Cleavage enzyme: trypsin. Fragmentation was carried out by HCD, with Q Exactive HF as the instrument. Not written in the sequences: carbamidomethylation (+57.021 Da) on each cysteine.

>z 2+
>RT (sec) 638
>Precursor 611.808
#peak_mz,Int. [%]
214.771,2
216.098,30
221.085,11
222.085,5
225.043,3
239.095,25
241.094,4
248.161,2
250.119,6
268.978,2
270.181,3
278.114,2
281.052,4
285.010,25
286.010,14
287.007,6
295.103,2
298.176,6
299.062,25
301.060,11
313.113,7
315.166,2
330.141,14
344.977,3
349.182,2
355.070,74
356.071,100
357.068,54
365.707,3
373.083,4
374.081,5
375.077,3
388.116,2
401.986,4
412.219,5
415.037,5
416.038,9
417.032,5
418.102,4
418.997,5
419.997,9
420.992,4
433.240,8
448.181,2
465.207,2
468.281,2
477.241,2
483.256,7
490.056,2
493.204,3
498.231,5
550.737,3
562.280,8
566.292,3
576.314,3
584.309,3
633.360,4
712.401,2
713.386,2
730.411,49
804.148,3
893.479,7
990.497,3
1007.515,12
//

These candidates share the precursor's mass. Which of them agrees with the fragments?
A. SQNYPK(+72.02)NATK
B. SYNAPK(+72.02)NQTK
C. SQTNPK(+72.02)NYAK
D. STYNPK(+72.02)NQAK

It's A: SQNYPK(+72.02)NATK.

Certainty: highly likely, 90%
Fragment ions:
y6: 730.411
b2: 216.098
b3: 330.141
y8: 1007.515
y4: 433.240
y7: 893.479
internal PK(+72.02)NA: 483.256
b3-NH3: 313.113
internal PK(+72.02)N: 412.219
y5: 633.360
y8-NH3: 990.497
y6++: 365.707
b4: 493.204
y6-NH3: 713.386
a4: 465.207
y2: 248.161
y6-H2O: 712.401